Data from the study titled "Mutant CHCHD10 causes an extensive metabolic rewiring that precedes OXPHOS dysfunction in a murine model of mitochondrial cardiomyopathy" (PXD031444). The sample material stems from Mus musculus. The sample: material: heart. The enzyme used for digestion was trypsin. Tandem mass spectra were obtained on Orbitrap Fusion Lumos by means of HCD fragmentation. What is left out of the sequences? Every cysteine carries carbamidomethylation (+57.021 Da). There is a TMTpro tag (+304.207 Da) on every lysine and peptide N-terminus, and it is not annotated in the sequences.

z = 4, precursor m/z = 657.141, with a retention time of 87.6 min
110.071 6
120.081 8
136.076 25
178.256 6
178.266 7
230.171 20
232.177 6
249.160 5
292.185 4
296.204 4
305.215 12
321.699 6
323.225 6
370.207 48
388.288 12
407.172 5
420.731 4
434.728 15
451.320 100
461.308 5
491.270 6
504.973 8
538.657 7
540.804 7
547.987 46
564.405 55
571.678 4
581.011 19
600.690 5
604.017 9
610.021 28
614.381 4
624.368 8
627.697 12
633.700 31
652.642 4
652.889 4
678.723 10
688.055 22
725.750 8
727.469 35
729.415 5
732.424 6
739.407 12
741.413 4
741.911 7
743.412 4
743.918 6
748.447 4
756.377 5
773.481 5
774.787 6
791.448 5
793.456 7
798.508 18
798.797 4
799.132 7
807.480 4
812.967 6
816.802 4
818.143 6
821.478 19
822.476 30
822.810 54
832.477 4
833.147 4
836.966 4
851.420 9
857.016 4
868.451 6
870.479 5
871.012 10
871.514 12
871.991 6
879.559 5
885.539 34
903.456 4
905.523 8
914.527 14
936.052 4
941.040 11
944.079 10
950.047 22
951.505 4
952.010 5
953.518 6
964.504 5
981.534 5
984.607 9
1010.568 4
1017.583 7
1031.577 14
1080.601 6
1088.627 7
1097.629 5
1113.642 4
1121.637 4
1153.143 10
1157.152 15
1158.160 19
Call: RYDEIVKEVSAYIK (confidence 99%)
Formula: C102[13C]21H200N22[15N]6O33; Monoisotopic mass: 2624.5359 Da; Share of listed intensity explained: 62%; Bond coverage: 11 of 13; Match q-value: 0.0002; Protein match: Elongation factor 1-alpha 2 (Eef1a2, P62631); Protein positions: 166-179; Taxon: Mus musculus; Precursor neutral mass: 2624.535 Da; Residues the ladder does not order: R1-D3
Peaks accounted for: 136.076 Y immonium, 305.215 whole tag, 370.207 b3++, 434.728 b4++, 451.320 y1, 491.270 b5++, 504.973 b7+++, 540.804 b6++, 547.987 b8+++, 564.405 y2, 581.011 b9+++, 610.021 b10+++, 633.700 b11+++, 652.642 parent-H2O++++, 652.889 parent-NH3++++, 688.055 b12+++, 725.750 b13+++, 727.469 y3, 739.407 b3, 748.447 b7-NH3++, 773.481 y8++, 798.508 y4, 812.967 b8-NH3++, 821.478 b8++, 851.420 b4-NH3, 868.451 b4, 871.012 b9++, 871.514 b9++ iso1, 879.559 y10++, 885.539 y5, 905.523 b10-H2O++, 914.527 b10++, 941.040 b11-H2O++, 944.079 y11++, 950.047 b11++, 964.504 b5-NH3, 981.534 b5, 984.607 y6, 1031.577 b12++, 1080.601 b6, 1113.642 y7